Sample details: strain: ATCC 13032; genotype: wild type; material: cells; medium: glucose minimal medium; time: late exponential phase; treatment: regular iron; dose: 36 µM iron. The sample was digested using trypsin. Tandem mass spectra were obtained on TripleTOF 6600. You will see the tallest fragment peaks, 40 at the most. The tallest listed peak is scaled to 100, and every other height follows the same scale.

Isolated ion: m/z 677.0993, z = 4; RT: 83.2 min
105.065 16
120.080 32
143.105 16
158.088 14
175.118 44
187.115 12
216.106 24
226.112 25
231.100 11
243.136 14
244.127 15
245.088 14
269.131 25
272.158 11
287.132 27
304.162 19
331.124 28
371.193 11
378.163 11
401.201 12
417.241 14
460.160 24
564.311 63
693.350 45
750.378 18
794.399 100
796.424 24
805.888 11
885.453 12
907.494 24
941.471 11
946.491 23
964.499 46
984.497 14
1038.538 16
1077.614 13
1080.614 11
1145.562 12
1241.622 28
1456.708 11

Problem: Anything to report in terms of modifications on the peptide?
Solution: No, none.

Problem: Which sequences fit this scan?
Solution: SQDEINKRVDEAAATLGLTEFLER (very strong)

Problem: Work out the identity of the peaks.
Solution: {"y6": 794.399, "y4": 564.311, "y8": 964.499, "y5": 693.350, "y1": 175.118, "immonium F": 120.080, "b3": 331.124, "y2-NH3": 287.132, "b4": 460.160, "y7": 907.494, "y8-H2O": 946.491, "y2": 304.162, "internal-AAT": 244.127, "y3": 417.241, "y9": 1077.614, "internal-GLTE": 401.201, "b13": 1456.708, "internal-TLG": 272.158, "internal-TEF": 378.163, "b15-H2O++": 805.888}

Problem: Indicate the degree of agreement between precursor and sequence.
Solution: Calculated m/z 677.0990 implies an error of +0.5 ppm.